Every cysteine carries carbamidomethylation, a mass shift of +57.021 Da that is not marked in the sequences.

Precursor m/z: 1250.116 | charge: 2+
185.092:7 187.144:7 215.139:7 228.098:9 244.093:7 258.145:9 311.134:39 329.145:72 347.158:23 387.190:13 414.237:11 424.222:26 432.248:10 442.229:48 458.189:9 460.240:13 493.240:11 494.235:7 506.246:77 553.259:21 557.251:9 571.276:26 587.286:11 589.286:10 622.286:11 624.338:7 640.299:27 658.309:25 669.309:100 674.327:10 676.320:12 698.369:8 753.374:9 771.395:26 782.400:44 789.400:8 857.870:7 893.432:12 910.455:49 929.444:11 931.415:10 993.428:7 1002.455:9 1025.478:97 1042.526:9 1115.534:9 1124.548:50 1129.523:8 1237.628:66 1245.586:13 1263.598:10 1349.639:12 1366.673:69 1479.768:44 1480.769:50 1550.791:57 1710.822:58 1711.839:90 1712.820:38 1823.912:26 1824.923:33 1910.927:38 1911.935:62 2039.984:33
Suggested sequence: SGTTIESLCALELVDQIYTEEK
Estimated confidence: 99%
Runners-up: -
PTMs: only the fixed ones; Elemental formula: C107H175N25O41S; Monoisotopic mass: 2498.2098 Da; Explained intensity: 81%; Cleavages seen: 15 of 21; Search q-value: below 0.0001; Taxon: Bdellovibrio bacteriovorus
Fragment matches:
185.092 7 ?
187.144 7 TI-CO internal
215.139 7 TI internal
228.098 9 b(3)-H2O
244.093 7 DQ internal
258.145 9 y(2)-H2O
311.134 39 ?
329.145 72 b(4)-H2O
347.158 23 b(4)
387.190 13 y(3)-H2O
414.237 11 ?
424.222 26 ?
432.248 10 a(5)
442.229 48 b(5)-H2O
458.189 9 ?
460.240 13 b(5)
493.240 11 ?
494.235 7 ?
506.246 77 y(4)
553.259 21 ?
557.251 9 ?
571.276 26 b(6)-H2O
587.286 11 ?
589.286 10 b(6)
622.286 11 ?
624.338 7 ?
640.299 27 ?
658.309 25 b(7)-H2O
669.309 100 y(5)
674.327 10 ?
676.320 12 b(7)
698.369 8 ?
753.374 9 ?
771.395 26 b(8)-H2O
782.400 44 y(6)
789.400 8 b(8)
857.870 7 ?
893.432 12 y(7)-NH3
910.455 49 y(7)
929.444 11 ?
931.415 10 b(9)-H2O
993.428 7 ?
1002.455 9 b(10)-H2O
1025.478 97 y(8)
1042.526 9 ?
1115.534 9 b(11)-H2O
1124.548 50 y(9)
1129.523 8 ?
1237.628 66 y(10)
1245.586 13 ?
1263.598 10 ?
1349.639 12 y(11)-NH3
1366.673 69 y(11)
1479.768 44 y(12)
1480.769 50 y(12) isotope
1550.791 57 y(13)
1710.822 58 y(14)
1711.839 90 y(14) isotope
1712.820 38 ?
1823.912 26 y(15)
1824.923 33 y(15) isotope
1910.927 38 y(16)
1911.935 62 y(16) isotope
2039.984 33 y(17)

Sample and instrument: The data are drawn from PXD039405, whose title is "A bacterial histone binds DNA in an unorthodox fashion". Conditions of this sample: organism: Bdellovibrio bacteriovorus; material: cells; extract: whole cell extract; method: Q Exactive, HCD, 120 min gradient. The proteins were cleaved with trypsin. The method of fragmentation was HCD.